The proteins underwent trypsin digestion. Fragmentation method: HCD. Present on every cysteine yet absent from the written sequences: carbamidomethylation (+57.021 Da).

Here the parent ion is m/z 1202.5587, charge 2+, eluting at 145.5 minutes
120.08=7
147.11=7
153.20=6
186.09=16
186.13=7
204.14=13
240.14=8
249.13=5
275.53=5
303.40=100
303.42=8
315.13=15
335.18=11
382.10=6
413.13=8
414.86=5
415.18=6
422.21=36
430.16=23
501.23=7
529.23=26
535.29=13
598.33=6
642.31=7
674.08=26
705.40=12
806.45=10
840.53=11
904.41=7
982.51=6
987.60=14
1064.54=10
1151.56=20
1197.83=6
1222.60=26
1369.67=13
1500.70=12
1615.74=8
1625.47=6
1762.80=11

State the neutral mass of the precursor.
Neutral mass = 2 × (m/z − 1.00728) = 2403.103 Da.

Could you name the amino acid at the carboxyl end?
Lysine, written K.

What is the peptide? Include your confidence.
NAEDVLFDMFASEETGLISMGK
Probability: 99%
Other contenders: none close

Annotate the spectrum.
422.21 is y4+ | 529.23 is b5+ | 1222.60 is y12+ | 430.16 is b4+ | 1151.56 is y11+ | 186.09 is b2+ | 315.13 is b3+ | 535.29 is y5+ | 204.14 is y2+ | 1369.67 is y13+ | 705.40 is y7+ | 1500.70 is y14+ | 1762.80 is y16+ | 335.18 is y3+ | 806.45 is y8+ | 1064.54 is y10+ | 413.13 is b4-NH3+ | 1615.74 is y15+ | 501.23 is a5+ | 904.41 is b8+ | 120.08 is Imm-F | 642.31 is b6+ | 186.13 is y2-H2O+ | 147.11 is y1+ | 415.18 is internal-AEDV

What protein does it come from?
glutaminase (Gls, Q1RL13), residues 109 to 130; it is shared, with other genes numbering 1.